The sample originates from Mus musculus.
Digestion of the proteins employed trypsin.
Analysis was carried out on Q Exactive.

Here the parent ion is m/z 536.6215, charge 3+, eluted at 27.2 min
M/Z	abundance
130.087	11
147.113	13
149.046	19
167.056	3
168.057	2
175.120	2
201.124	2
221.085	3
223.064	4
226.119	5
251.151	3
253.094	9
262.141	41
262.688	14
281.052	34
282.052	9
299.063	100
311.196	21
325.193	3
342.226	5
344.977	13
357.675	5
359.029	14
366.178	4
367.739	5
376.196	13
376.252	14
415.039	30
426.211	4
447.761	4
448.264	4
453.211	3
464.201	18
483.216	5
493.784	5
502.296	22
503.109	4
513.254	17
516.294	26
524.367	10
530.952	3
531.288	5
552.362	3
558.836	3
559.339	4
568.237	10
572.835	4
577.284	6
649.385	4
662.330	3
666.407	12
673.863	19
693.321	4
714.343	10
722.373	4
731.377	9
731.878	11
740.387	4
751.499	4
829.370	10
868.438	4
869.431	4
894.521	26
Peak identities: {"130.087": "y1-NH3", "147.113": "y1", "262.141": "y2", "342.226": "b2", "357.675": "y6²⁺", "366.178": "internal IDH", "447.761": "b7²⁺", "448.264": "b7²⁺+i", "453.211": "internal DHLS", "464.201": "y4", "516.294": "b8²⁺", "524.367": "a4", "530.952": "precursor-NH3³⁺", "531.288": "precursor-NH3³⁺+i", "552.362": "b4", "572.835": "b9²⁺", "577.284": "y5", "649.385": "b5-NH3", "666.407": "b5", "673.863": "b11²⁺", "714.343": "y6", "722.373": "b12-H2O²⁺", "731.377": "b12²⁺", "731.878": "b12²⁺+i", "829.370": "y7", "894.521": "b7"}
Shortlist:
1. [Carbamidomethyl]-RKPLNIDHLSDDK (low, 60%)
2. RK[Carbamidomethyl]PLNIDHLSDDK (very low, 10%)
3. something unlisted (very low, 30%)